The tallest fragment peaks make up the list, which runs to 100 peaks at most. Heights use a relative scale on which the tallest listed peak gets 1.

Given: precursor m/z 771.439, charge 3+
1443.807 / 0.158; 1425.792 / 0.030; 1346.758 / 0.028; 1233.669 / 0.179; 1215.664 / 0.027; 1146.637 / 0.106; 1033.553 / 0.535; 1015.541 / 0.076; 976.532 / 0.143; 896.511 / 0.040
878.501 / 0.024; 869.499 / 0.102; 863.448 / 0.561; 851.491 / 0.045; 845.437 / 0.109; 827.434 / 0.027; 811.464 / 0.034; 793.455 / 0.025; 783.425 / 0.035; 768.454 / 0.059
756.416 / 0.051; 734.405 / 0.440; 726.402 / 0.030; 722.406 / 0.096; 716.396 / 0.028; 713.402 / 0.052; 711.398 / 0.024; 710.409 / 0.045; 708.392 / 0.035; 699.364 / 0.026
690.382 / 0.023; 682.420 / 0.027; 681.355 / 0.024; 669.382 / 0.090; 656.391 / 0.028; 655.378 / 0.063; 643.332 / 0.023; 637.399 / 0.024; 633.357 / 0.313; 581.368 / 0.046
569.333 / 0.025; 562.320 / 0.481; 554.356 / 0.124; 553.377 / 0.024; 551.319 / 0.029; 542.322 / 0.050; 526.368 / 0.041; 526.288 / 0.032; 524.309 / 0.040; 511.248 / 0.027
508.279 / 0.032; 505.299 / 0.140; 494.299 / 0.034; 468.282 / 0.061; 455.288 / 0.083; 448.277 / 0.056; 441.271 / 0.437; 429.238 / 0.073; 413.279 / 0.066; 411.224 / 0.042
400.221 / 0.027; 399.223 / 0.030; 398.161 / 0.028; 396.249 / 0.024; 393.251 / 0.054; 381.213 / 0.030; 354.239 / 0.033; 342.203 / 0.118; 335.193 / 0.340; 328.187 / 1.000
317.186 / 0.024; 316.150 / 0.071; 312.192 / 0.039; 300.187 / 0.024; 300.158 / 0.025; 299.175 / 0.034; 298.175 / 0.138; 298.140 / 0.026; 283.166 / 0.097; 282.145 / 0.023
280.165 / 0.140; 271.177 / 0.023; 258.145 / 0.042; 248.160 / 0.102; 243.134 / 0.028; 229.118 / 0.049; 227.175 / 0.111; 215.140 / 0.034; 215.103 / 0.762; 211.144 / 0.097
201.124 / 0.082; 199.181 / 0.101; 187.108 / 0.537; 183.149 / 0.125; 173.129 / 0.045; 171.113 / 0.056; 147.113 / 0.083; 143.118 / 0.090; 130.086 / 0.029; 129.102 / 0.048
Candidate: DVLLLDVTPLSLGIETAGGISTK (confident)
Formula: C103H178N24O35
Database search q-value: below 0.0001
Source protein: Chaperone protein DnaK (dnaK, A0AAI8MM49)
Residues: 382-404
Observed mass: 2311.295 Da
What each peak is:
328.19,b3
215.10,b2
863.45,y9
187.11,a2
1033.55,y11
562.32,y6
734.41,y8
441.27,b4
335.19,y3
633.36,y7
1233.67,y13
1443.81,y15
976.53,y10
280.17,internal VTP-H2O
505.30,y5
298.18,internal VTP
183.15,internal PL-CO
554.36,b5
342.20,internal LLD
227.18,internal LL
845.44,y9-H2O
1146.64,y12
248.16,y2
869.50,b8
199.18,internal LL-CO
211.14,internal PL
722.41,y15^2+
143.12,internal LG-CO
669.38,b6
147.11,y1
455.29,internal LLLD
201.12,internal VT
1015.54,y11-H2O
316.15,internal DVT
413.28,a4
468.28,internal PLSLG
768.45,b7
171.11,internal LG
448.28,y4
713.40,y15-H2O^2+
229.12,internal LD
129.10,y1-H2O
581.37,internal PLSLGI
173.13,internal VT-CO
851.49,b8-H2O
258.15,internal SLG
312.19,internal TPL
215.14,internal IE-CO
508.28,y11-H2O^2+
399.22,internal TPLS
1425.79,y15-H2O
130.09,y1-NH3
243.13,internal IE
716.40,y8-H2O
1346.76,y14
1215.66,y13-H2O
298.14,internal DVT-H2O
300.16,internal GIE
317.19,y7^2+
282.15,internal GIE-H2O

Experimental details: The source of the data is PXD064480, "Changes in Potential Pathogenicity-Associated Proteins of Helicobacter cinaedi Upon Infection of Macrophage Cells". The biological source of the sample is Helicobacter cinaedi CCUG 18818 = ATCC BAA-847. Proteolysis was carried out with trypsin. Data acquired on Q Exactive HF.